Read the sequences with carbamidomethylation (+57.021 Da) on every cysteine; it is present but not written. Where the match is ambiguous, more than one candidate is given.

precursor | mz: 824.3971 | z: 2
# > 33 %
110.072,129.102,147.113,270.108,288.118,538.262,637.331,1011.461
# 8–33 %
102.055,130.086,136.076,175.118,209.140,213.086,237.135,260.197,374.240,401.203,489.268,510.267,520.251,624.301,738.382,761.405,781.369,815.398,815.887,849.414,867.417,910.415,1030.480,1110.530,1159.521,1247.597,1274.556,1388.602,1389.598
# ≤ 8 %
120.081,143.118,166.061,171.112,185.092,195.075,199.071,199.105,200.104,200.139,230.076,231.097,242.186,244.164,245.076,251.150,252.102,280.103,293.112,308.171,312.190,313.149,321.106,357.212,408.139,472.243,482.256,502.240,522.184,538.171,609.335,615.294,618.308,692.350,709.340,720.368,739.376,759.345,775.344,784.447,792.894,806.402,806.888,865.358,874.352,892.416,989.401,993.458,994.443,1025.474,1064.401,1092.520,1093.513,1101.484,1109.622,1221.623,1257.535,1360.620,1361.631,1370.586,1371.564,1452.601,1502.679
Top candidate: [+27.9949]-TTGLHVTEYEDNLK
Reliability: probable
Modified residues: formylation on the N-terminus | Formula: C71H110N18O27 | Theoretical neutral mass: 1646.7788 Da | Error: +0.5 ppm | Cleavages seen: 12 of 13 | Source protein: Electron transfer flavoprotein-ubiquinone oxidoreductase, mitochondrial (Etfdh, Q921G7)
Peak annotations: immonium H = 110.07, b5 = 538.26, y8 = 1011.46, b3 = 288.12, y1 = 147.11, b6 = 637.33, b3-H2O = 270.11, y1-H2O = 129.10, y9 = 1110.53, y1-NH3 = 130.09, y3 = 374.24, b8 = 867.42, y10++ = 624.30, precursor-NH3++ = 815.89, immonium Y = 136.08, int. HV = 237.14, y2 = 260.20, y10 = 1247.60, b12 13C = 1389.60, y6 = 781.37, b11 = 1274.56, b12 = 1388.60, a5 = 510.27, int. HV-CO = 209.14, y4 = 489.27, b9 = 1030.48, b7 = 738.38, precursor-H2O++ = 815.40, b8-H2O = 849.41, b10 = 1159.52, y7 = 910.42, b5-H2O = 520.25, a1 = 102.06, b4 = 401.20, b2-H2O = 213.09, y5 = 618.31, int. DN = 230.08, y8-NH3 = 994.44, a6 = 609.34, y8-H2O = 993.46, y3-NH3 = 357.21, int. GLH = 308.17, y2-H2O = 242.19, int. EY = 293.11, y4-NH3 = 472.24, b7-H2O = 720.37, b2 = 231.10, b12-NH3 = 1371.56, int. YED = 408.14, b12-H2O = 1370.59, int. LH = 251.15, int. YEDN = 522.18, y10-H2O++ = 615.29, y9-NH3 = 1093.51, int. GL = 171.11, y9-H2O = 1092.52, int. ED = 245.08, int. GL-CO = 143.12

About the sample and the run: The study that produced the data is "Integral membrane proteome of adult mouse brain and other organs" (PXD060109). The sample was obtained from Mus musculus. Sample conditions: genotype: wild type; material: heart; extract: integral membrane fraction (carbonate-extracted); time: adult. Proteins were subjected to digestion with trypsin.